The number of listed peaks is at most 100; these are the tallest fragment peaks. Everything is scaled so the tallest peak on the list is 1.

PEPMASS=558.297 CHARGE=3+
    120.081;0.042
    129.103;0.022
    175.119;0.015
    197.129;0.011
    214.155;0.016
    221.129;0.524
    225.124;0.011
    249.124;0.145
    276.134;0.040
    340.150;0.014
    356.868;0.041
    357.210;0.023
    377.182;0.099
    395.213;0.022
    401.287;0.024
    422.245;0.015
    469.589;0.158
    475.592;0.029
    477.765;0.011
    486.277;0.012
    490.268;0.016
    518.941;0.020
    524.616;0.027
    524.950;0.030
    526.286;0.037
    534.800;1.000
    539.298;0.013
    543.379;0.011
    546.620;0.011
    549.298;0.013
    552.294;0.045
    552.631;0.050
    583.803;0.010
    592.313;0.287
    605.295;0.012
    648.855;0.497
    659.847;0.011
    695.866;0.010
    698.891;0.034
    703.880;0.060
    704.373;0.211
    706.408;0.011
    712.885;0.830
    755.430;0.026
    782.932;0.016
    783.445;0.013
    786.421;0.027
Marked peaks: 534.800 [y9^2], 712.885 [y12^2], 221.129 [a2], 648.855 [y11^2], 592.313 [y10^2], 704.373 [y12-NH3^2], 249.124 [b2], 377.182 [b3], 703.880 [y12-H2O^2], 552.631 [parent-H2O^3 13C], 552.294 [parent-H2O^3], 120.081 [immonium F], 276.134 [internal FQ], 526.286 [y9-NH3^2], 524.950 [y13^3 13C], 475.592 [y12^3], 786.421 [y13^2], 524.616 [y13^3], 490.268 [b4], 175.119 [y1], 422.245 [y7^2], 605.295 [b5], 486.277 [y8^2], 543.379 [y4], 477.765 [y8-NH3^2], 583.803 [y10-NH3^2]
Ranking:
  TFQIDPQNGEVRLR | 99%
Calculated mass: 1671.8693 Da; Precursor neutral mass: 1671.869 Da; Residues whose order the peaks leave open: N8-E10, V11-L13

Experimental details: Recorded for this sample: run type: standard. Peptide fragmentation: HCD. No biological sample was used; the peptides were synthesised.